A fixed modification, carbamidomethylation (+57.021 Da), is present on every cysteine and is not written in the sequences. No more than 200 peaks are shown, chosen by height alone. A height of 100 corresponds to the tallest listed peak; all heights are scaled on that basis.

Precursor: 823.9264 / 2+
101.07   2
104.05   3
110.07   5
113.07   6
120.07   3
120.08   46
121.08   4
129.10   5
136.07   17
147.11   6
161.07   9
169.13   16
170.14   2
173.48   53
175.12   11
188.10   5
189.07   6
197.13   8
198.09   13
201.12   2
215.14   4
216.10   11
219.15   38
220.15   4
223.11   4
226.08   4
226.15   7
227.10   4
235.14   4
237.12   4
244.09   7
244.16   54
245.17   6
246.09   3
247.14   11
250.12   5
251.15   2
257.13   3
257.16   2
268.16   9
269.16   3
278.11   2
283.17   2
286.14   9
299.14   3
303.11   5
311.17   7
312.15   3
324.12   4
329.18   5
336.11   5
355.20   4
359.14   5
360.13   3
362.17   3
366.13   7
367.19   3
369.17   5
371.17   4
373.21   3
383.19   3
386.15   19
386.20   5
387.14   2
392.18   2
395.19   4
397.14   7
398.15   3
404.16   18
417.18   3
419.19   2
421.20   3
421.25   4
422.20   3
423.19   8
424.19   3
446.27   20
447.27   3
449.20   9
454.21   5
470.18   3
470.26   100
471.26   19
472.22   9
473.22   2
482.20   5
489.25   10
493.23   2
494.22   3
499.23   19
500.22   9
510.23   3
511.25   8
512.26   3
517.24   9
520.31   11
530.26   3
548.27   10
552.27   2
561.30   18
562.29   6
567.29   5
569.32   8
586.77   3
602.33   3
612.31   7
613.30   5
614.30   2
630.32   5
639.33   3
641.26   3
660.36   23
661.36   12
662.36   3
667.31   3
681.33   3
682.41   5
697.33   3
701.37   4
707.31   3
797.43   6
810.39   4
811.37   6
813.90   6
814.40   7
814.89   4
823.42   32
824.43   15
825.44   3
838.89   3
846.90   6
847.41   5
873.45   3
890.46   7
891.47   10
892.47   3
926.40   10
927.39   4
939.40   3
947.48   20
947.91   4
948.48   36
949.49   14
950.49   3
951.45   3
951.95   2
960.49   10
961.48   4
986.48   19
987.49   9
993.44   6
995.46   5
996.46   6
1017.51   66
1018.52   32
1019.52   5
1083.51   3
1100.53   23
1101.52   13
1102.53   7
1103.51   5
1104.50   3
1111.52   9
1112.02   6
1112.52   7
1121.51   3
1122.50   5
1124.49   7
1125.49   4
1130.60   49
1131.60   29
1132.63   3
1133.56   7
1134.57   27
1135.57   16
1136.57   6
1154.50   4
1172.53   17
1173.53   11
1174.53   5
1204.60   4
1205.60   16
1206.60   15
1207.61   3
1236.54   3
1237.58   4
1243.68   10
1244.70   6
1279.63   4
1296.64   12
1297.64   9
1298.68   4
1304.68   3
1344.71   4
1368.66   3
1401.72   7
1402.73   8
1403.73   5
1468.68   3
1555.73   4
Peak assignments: 147.11 y1; 244.16 y2; 373.21 y3; 470.26 y4; 569.32 y5; 682.41 y6; 797.43 y7; 960.49 y8; 1017.51 y9; 1130.60 y10; 1243.68 y11; 1344.71 y12; 189.07 b2; 303.11 b3; 404.16 b4; 517.24 b5; 630.32 b6; 129.10 y1-H2O; 226.15 y2-H2O; 355.20 y3-H2O; 386.15 b4-H2O; 499.23 b5-H2O; 612.31 b6-H2O; 613.30 b6-NH3; 161.07 a2; 489.25 a5; 602.33 a6; 311.17 internal NTL-H2O; 329.18 internal NTL; 336.11 internal GYD; 392.18 internal YDL; 449.20 internal IGYD; 104.05 imm(M); 136.07 imm(Y); 245.17 y2 isotope; 471.26 y4 isotope; 614.30 b6-NH3 isotope; 1018.52 y9 isotope; 1019.52 y9 2nd isotope; 1131.60 y10 isotope
Candidate: GMNTLIGYDLVPEPK (very strong, 99%)
Modifications: none | Calculated mass: 1645.8385 Da | Intensity explained: 34% | Backbone bonds with an ion: 13 of 14 | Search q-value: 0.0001 | Measured neutral mass: 1645.838 Da | Order not fixed by the main ion series: G1-M2
Probable co-eluting peptide: FVDGLMIHSGDPVNYYVDTAVR [z=3] - 175.12 y1; 247.14 b2; 362.17 b3; 419.19 b4; 446.27 y4; 561.30 y5; 660.36 y6; 823.42 y7; 986.48 y8; 1100.53 y9; 1172.53 b11; 1296.64 y11; 1368.66 b13; 1555.73 y14

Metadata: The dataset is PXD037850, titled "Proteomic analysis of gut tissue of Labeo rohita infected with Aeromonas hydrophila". The analysed material came from Labeo rohita. Sample details: material: intestine tissue; treatment: vehicle (PBS injection); time: 48 hours post infection. Digestion was done with trypsin. Which instrument and fragmentation? Orbitrap Fusion and HCD.